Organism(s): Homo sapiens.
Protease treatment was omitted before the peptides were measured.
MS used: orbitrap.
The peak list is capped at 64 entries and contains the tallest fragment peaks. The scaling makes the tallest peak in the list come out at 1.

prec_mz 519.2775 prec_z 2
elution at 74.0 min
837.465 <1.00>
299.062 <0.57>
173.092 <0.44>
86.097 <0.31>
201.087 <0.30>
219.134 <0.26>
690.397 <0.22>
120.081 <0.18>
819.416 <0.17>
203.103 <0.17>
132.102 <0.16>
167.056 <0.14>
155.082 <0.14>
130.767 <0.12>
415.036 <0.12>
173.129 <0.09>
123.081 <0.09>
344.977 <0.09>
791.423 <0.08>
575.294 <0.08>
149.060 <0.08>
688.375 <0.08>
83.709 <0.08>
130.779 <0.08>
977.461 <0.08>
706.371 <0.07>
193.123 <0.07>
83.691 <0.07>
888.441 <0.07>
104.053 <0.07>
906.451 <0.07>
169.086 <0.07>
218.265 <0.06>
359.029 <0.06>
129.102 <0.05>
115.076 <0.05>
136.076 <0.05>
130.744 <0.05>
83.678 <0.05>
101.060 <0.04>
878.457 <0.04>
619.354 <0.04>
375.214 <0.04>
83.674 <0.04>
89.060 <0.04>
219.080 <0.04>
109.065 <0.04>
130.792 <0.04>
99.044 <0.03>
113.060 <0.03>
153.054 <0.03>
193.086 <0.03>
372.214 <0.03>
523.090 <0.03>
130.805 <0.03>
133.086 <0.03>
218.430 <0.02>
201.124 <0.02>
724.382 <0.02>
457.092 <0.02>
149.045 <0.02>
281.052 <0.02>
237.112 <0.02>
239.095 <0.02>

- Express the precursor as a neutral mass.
  Applying (m/z − 1.00728) × 2 yields 1036.540 Da.

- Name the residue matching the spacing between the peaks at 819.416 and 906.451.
  The residue mass of serine (S) is 87.032, which matches the gap of 87.035.

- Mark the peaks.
  132.102 (y1 +I); 219.134 (y2 +S); 619.354 (y5 +RIM); 690.397 (y6 +A); 837.465 (y7 +F); 201.087 (b2 +AE); 575.294 (b5 +FAR); 688.375 (b6 +I); 819.416 (b7 +M); 906.451 (b8 +S); 201.124 (y2-H2O); 888.441 (b8-H2O); 173.092 (a2); 791.423 (a7); 878.457 (a8); 219.080 (internal MS); 375.214 (internal FAR); 86.097 (immonium L/I); 104.053 (immonium M); 120.081 (immonium F)

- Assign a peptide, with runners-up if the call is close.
  AEFARIMSI [secure]

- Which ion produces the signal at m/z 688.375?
  mz=688.375; ion=b6; description=the first 6 residues (AEFARI), charge 1+

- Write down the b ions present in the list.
  b2, b5, b6, b7 and b8.

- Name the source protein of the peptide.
  Alpha-actinin-1 (ACTN1, P12814), residues 790 to 798.

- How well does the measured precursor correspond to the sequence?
  By calculation the m/z is 519.2761, which means an error of +2.8 ppm.